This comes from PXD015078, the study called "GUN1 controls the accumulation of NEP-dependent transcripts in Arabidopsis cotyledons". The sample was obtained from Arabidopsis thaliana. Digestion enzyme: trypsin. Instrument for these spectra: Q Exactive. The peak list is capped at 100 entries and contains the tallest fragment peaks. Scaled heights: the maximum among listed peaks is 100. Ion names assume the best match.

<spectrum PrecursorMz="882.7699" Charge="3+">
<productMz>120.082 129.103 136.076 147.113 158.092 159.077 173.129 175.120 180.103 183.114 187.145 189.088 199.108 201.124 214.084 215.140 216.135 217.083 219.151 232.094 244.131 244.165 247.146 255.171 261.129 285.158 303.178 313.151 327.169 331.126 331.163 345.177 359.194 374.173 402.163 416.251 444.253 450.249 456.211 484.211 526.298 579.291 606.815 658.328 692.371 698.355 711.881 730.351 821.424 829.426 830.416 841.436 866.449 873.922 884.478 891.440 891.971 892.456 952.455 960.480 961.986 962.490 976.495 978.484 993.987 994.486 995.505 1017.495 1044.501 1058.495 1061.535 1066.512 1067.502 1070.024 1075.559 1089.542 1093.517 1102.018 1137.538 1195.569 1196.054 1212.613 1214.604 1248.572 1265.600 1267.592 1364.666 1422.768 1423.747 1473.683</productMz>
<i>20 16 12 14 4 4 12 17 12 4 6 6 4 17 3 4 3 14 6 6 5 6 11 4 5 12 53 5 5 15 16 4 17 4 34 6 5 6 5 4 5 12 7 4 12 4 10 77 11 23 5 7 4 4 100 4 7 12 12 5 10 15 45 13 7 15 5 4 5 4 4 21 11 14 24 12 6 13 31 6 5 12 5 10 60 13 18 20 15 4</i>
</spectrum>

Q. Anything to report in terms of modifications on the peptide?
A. Yes. On the peptide: oxidation on M9.

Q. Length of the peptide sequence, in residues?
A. The peptide is 25 residues long.

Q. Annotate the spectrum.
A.
730.351	y_6+
303.178	y_2+
976.495	y_8+
1075.559	y_9+
829.426	y_7+
120.082	immonium F
1422.768	y_12+
175.120	y_1+
201.124	b_2+
331.163	internal SSGV
994.486	y_18++ iso1
331.126	internal NTD
1070.024	y_20-CH4SO++
1102.018	y_20++
1212.613	y_10+
173.129	a_2+
711.881	y_12++
841.436	y_15++
891.971	y_16++
993.987	y_18++
606.815	y_10++
416.251	a_5+
232.094	internal SSG
1093.517	y_20-NH3++
1195.569	y_10-NH3+
444.253	b_5+
313.151	internal PNT
327.169	b_4-H2O+
1214.604	y_23-H2O++
244.131	internal SGV
1058.495	y_19++
183.114	b_2-H2O+
345.177	b_4+
158.092	y_1-NH3+
214.084	internal SSG-H2O

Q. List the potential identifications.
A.
1) ISSGVSEGM[Oxidation]TTGTPIHVFVPNTDQR, 0.99

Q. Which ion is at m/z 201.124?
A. The ion observed at m/z 201.124 is b_2+. It represents the first 2 residues (IS), charge 1+.

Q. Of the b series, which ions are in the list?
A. b2, b4 and b5.